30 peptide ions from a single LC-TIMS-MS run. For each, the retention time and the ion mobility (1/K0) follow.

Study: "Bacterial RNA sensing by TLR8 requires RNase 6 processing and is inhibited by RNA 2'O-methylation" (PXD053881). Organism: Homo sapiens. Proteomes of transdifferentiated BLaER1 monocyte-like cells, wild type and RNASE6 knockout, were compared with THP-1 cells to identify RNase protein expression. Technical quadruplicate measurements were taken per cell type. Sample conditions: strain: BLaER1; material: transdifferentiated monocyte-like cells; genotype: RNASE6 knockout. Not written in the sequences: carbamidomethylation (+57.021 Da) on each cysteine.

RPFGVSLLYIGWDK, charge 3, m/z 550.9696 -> 1/K0 0.863, RT 81.3 min
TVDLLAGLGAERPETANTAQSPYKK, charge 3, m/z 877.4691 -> 1/K0 1.094, RT 59.1 min
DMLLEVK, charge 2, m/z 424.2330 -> 1/K0 0.805, RT 47.7 min
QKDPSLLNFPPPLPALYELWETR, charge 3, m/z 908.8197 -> 1/K0 0.973, RT 95.0 min
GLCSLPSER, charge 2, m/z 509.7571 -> 1/K0 0.879, RT 55.9 min
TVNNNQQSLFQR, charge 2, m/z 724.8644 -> 1/K0 0.972, RT 25.7 min
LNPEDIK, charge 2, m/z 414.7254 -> 1/K0 0.756, RT 19.6 min
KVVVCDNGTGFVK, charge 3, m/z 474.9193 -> 1/K0 0.793, RT 24.5 min
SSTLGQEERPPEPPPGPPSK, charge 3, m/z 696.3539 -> 1/K0 0.856, RT 29.1 min
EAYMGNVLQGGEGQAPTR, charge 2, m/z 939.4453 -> 1/K0 1.088, RT 47.0 min
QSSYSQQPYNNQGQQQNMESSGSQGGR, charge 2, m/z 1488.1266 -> 1/K0 1.313, RT 20.1 min
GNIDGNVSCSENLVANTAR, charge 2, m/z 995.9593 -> 1/K0 1.133, RT 46.9 min
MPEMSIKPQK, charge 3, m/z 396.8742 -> 1/K0 0.731, RT 23.0 min
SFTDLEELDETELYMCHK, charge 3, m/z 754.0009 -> 1/K0 0.970, RT 76.5 min
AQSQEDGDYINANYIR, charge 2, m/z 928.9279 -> 1/K0 1.087, RT 46.8 min
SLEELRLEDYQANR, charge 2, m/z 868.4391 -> 1/K0 1.106, RT 49.2 min
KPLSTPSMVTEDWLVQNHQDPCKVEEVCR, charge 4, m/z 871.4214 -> 1/K0 0.995, RT 63.6 min
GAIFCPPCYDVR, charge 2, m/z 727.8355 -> 1/K0 0.974, RT 59.4 min
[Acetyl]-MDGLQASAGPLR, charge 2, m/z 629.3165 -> 1/K0 0.939, RT 66.9 min
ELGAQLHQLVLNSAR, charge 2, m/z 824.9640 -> 1/K0 1.105, RT 61.7 min
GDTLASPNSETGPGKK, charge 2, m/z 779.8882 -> 1/K0 1.010, RT 9.1 min
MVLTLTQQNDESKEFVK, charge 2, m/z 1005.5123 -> 1/K0 1.178, RT 53.5 min
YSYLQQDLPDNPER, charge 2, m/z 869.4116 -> 1/K0 1.064, RT 51.6 min
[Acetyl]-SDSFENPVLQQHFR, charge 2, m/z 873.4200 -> 1/K0 1.102, RT 61.1 min
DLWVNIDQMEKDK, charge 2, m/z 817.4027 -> 1/K0 1.098, RT 69.4 min
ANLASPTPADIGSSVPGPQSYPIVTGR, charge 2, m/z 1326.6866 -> 1/K0 1.340, RT 74.0 min
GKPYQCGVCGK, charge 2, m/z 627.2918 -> 1/K0 0.916, RT 12.3 min
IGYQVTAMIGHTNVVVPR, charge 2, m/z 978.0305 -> 1/K0 1.243, RT 67.3 min
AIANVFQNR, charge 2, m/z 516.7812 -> 1/K0 0.857, RT 35.4 min
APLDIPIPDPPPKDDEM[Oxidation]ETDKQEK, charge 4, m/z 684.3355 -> 1/K0 0.931, RT 54.3 min